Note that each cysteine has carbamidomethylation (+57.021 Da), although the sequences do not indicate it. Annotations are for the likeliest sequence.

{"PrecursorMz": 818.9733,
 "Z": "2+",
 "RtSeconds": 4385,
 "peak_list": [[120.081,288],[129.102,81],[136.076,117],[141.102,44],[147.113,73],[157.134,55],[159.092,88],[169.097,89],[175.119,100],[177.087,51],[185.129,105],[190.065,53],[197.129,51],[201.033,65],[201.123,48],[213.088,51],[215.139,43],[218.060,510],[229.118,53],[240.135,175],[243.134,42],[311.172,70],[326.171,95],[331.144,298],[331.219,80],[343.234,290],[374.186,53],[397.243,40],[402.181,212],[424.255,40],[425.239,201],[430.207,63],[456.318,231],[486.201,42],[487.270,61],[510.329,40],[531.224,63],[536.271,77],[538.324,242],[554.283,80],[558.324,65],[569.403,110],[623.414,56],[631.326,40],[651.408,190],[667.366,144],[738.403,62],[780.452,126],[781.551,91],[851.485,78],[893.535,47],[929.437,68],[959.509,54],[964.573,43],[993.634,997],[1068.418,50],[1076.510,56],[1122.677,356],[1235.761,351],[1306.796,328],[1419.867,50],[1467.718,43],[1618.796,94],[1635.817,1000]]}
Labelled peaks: 147.113 [y(1)] | 343.234 [y(3)] | 456.318 [y(4)] | 569.403 [y(5)] | 781.551 [y(7)] | 993.634 [y(9)] | 1122.677 [y(10)] | 1235.761 [y(11)] | 1306.796 [y(12)] | 218.060 [b(2)] | 331.144 [b(3)] | 402.181 [b(4)] | 129.102 [y(1)-18] | 190.065 [a(2)] | 374.186 [a(4)] | 157.134 [IA-28 internal] | 185.129 [IA internal] | 197.129 [PV internal] | 201.123 [DL-28 internal] | 213.088 [PD internal] | 215.139 [LE-28 internal] | 229.118 [DL internal] | 243.134 [LE internal] | 326.171 [PDL internal] | 425.239 [PDLV internal] | 538.324 [PDLVI internal] | 651.408 [PDLVIL internal]
First choice: GCIALEPDLVILPVK (prob. 99%)
Calculated mass: 1635.9270 Da | Error: +3.1 ppm | Bond coverage: 10 of 14 | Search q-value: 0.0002 | Peptide ends: one end was not made by the enzyme | Residues the ladder does not order: G1-C2, P7-D8, L9-V10, P13-V14

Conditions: Peptides were produced with trypsin as the protease. Mass spectrometer used: Orbitrap Exploris 480.